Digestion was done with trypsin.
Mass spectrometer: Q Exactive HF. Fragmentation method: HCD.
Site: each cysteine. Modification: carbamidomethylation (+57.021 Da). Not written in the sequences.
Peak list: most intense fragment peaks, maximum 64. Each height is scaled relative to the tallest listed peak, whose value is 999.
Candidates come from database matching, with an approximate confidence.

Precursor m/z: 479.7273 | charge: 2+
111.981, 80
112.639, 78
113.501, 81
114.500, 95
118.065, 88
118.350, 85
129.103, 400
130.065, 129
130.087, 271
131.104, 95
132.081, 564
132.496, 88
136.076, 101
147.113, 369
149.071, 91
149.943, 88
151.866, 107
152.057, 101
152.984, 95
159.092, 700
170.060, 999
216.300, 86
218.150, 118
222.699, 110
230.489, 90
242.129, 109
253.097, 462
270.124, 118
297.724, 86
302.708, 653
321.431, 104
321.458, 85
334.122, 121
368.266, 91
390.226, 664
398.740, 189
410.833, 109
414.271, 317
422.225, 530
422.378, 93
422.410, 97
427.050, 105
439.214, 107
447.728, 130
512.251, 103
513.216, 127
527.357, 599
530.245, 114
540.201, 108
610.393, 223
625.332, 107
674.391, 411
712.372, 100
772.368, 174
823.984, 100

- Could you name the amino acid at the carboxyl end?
  Residue: lysine (K).

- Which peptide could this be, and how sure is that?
  WM(ox)LT(ph)LAK (prob. 99%)

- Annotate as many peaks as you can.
  y1-H2O = 129.103, y1-NH3 = 130.087, y1 = 147.113, immonium W = 159.092, y2 = 218.150, b2-CH4SO = 270.124, b2 = 334.122, y4-H3PO4 = 414.271, p-CH4SO^2+ = 447.728, y4 = 512.251, y5-H3PO4 = 527.357, b4-H3PO4 = 530.245, y5 = 625.332, y6-H3PO4 = 674.391, y6 = 772.368

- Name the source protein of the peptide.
  2',3'-cyclic-nucleotide 3'-phosphodiesterase (CNP, P09543), residues 380 to 386.

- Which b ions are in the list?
  b2.